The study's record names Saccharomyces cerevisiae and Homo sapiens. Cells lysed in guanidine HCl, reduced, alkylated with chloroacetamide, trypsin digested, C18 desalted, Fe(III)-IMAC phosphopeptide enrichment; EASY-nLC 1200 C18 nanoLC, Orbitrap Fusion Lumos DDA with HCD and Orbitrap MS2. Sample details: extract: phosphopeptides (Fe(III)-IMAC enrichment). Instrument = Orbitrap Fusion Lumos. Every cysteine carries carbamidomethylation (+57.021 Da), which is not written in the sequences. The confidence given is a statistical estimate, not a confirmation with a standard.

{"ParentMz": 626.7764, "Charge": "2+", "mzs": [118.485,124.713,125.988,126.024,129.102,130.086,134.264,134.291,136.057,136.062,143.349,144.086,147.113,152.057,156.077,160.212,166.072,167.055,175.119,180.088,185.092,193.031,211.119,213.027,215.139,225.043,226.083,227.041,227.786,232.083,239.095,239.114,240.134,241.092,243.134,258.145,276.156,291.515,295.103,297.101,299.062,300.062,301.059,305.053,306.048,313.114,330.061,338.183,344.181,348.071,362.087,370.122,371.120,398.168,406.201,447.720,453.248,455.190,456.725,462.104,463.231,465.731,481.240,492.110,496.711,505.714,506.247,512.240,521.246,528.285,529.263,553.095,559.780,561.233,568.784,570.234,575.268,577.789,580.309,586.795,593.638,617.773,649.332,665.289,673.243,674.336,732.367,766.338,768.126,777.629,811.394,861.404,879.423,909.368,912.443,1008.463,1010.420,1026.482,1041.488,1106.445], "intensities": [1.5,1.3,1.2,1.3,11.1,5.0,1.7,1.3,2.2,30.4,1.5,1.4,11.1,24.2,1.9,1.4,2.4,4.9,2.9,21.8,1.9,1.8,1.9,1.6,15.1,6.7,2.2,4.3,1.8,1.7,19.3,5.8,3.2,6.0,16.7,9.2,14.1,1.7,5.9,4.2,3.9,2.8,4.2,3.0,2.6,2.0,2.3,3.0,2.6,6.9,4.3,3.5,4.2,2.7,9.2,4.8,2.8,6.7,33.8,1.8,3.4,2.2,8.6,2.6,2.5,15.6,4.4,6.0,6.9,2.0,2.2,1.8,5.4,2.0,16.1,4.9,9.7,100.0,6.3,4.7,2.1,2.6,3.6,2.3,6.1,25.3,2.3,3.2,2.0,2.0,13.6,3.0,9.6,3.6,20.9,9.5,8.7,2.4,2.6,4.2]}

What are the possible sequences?
1) LETHVS[+79.9663]TEEK, 98%

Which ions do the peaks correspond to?
129.102 (y1-18); 130.086 (y1-17); 147.113 (y1); 211.119 (internal TH-28); 215.139 (a2); 239.114 (internal TH); 243.134 (b2); 258.145 (y2-18); 276.156 (y2); 338.183 (internal THV); 344.181 (b3); 406.201 (y7-98^2); 453.248 (a4); 455.190 (y7^2); 456.725 (y8-98^2); 463.231 (b4-18); 481.240 (b4); 496.711 (y8-18^2); 505.714 (y8^2); 506.247 (y4); 521.246 (y9-98^2); 561.233 (y9-18^2); 570.234 (y9^2); 575.268 (y5-98); 577.789 (prec-98^2); 580.309 (b5); 617.773 (prec-18^2); 649.332 (b6-98); 673.243 (y5); 674.336 (y6-98); 811.394 (y7-98); 879.423 (b8-98); 909.368 (y7); 912.443 (y8-98); 1008.463 (b9-98); 1010.420 (y8); 1041.488 (y9-98); 1106.445 (b9)

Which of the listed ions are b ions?
b2, b3, b4, b5 and b9.

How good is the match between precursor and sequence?
Theory gives m/z 626.7765; the error is then -0.1 ppm.